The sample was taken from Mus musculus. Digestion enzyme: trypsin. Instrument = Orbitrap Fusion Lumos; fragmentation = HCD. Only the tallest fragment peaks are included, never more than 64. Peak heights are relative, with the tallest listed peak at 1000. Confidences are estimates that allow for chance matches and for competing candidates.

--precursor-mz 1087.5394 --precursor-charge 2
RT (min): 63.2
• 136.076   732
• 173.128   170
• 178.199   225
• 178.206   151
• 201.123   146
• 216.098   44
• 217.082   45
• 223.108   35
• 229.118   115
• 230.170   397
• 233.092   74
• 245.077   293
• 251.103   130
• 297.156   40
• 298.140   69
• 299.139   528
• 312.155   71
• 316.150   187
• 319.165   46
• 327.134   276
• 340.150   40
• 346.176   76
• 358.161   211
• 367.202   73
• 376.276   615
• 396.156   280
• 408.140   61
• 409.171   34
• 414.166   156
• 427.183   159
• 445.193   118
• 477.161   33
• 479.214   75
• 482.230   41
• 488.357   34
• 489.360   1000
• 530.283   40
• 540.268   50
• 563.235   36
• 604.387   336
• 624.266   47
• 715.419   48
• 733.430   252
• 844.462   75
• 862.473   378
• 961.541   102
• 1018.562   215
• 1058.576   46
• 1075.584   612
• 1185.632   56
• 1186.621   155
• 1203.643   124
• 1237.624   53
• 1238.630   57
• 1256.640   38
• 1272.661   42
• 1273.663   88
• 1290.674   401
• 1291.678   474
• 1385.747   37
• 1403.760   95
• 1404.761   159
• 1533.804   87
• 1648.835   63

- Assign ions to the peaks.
  - 376.28: y1
- 489.36: y2
- 604.39: y3
- 733.43: y4
- 862.47: y5
- 961.54: y6
- 1018.56: y7
- 1075.58: y8
- 1203.64: y9
- 1290.67: y10
- 1403.76: y11
- 327.13: b2
- 414.17: b3
- 715.42: y4-H2O
- 844.46: y5-H2O
- 1185.63: y9-H2O
- 1186.62: y9-NH3
- 1272.66: y10-H2O
- 1385.75: y11-H2O
- 396.16: b3-H2O
- 624.27: b5-H2O
- 299.14: a2
- 173.13: int. SL-CO
- 201.12: int. SL
- 216.10: int. SQ
- 217.08: int. DE-CO
- 223.11: int. YS-CO
- 229.12: int. LD
- 233.09: int. YS-H2O
- 245.08: int. DE
- 251.10: int. YS
- 298.14: int. SLD-H2O
- 316.15: int. SLD
- 340.15: int. LDE-H2O
- 358.16: int. LDE
- 445.19: int. SLDE
- 479.21: int. YSLD
- 136.08: imm(Y)
- 230.17: cleaved tag
- 1291.68: y10 isotope
- 1404.76: y11 isotope

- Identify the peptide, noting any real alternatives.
  YYSLDELSQGGVEEDLK[TMT6plex]
Match probability: 0.99